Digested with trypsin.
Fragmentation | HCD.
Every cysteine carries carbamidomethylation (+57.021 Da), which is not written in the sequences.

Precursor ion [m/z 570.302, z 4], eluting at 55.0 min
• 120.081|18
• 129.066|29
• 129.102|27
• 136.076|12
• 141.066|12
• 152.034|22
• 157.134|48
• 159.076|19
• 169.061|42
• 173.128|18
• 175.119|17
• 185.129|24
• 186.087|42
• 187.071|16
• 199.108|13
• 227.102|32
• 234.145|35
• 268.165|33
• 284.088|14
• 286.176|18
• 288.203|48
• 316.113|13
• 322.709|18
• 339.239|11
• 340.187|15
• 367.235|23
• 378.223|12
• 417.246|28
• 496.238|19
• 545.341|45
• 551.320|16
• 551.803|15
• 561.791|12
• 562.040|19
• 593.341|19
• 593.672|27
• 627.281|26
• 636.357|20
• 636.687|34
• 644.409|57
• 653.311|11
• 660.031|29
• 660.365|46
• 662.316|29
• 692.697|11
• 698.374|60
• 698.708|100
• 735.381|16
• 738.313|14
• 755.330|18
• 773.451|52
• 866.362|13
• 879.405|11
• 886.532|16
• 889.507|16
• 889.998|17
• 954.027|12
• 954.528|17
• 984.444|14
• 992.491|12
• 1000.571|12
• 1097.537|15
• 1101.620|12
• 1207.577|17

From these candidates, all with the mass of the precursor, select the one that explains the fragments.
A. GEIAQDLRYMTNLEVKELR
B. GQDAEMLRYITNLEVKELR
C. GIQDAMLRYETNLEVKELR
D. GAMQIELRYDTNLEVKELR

The answer is B.

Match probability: 99%
Fragment ions:
136.076 → immonium Y
169.061 → b2-NH3
175.119 → y1
186.087 → b2
284.088 → b3-NH3
288.203 → y2
316.113 → int(DAE)
322.709 → y5^2+
378.223 → y6-H2O^2+
417.246 → y3
545.341 → y4
551.320 → y9^2+
593.341 → y14^3+
593.672 → y14^3+ M+1
636.357 → y15^3+
636.687 → y15^3+ M+1
644.409 → y5
660.031 → y16^3+
660.365 → y16^3+ M+1
698.374 → y17^3+
698.708 → y17^3+ M+1
773.451 → y6
886.532 → y7
889.507 → y14^2+
954.027 → y15^2+
954.528 → y15^2+ M+1
1000.571 → y8
1101.620 → y9